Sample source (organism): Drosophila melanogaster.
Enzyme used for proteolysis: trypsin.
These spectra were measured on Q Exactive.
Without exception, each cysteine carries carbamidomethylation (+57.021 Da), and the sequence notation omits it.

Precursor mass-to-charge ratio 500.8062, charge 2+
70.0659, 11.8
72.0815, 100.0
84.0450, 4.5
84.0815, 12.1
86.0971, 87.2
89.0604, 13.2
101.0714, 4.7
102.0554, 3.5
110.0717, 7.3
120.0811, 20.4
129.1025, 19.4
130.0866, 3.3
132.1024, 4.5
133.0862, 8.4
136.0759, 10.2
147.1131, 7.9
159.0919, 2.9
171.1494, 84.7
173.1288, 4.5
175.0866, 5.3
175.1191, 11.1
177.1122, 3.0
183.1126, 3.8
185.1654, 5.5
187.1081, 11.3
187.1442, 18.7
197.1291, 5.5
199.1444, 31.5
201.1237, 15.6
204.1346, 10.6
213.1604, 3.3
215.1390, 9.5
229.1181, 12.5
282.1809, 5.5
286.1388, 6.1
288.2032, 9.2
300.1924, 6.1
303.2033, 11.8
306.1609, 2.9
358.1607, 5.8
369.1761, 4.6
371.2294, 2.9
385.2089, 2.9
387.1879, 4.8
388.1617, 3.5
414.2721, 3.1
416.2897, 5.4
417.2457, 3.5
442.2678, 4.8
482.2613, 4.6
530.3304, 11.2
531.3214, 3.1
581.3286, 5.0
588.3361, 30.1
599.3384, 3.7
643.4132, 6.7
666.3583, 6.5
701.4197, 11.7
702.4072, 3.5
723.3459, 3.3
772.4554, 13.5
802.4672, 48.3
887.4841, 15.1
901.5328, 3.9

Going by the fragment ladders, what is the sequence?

Precursor record: m/z 500.8062 | charge 2+ | neutral mass 999.598 Da.

Starting from water plus a proton (19.018), the y series reads from the C-terminus:
y1 147.1131: +128.0953 = K
y2 204.1346: +57.0215 = G
y3 303.2033: +99.0687 = V
y4 416.2897: +113.0864 = L/I
y6 588.3361: +172.0464 = a gap that may be D + G (this step gives no order)
y7 701.4197: +113.0836 = L/I
y8 802.4672: +101.0475 = T
y9 901.5328: +99.0656 = V
Last y ion to MH+: 99.07 = V

b series read N-terminus first; origin at a proton (1.007):
b2 199.1444: +198.1371 = maybe V + V
b3 300.1924: +101.0480 = T

So far the sequence reads VVTL{172.0464}LVGK, with masses in place of the unread parts. Mass does not tell L from I, so L stands for either.

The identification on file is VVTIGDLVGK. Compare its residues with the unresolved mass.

172.0464: GD, 172.048 by calculation
Whole peptide: calculated 999.596 Da, measured 999.598.

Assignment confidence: 99%
Fragment matches: [(72.0815, "imm(V)"), (84.0815, "imm(K-NH3)"), (86.0971, "imm(L/I)"), (129.1025, "y1-H2O"), (130.0866, "y1-NH3"), (147.1131, "y1"), (171.1494, "a2"), (173.1288, "internal-VT-CO"), (183.1126, "internal-VT-H2O"), (185.1654, "internal-LV-CO"), (187.1081, "y2-NH3"), (187.1442, "internal-TI-CO"), (197.1291, "internal-TI-H2O"), (199.1444, "b2"), (201.1237, "internal-VT"), (204.1346, "y2"), (213.1604, "internal-LV"), (215.1390, "internal-TI"), (229.1181, "internal-DL"), (282.1809, "b3-H2O"), (286.1388, "internal-IGD"), (300.1924, "b3"), (303.2033, "y3"), (371.2294, "internal-VTIG"), (385.2089, "internal-GDLV"), (387.1879, "internal-TIGD"), (416.2897, "y4"), (442.2678, "y9-H2O^2+"), (588.3361, "y6"), (701.4197, "y7"), (802.4672, "y8"), (901.5328, "y9")]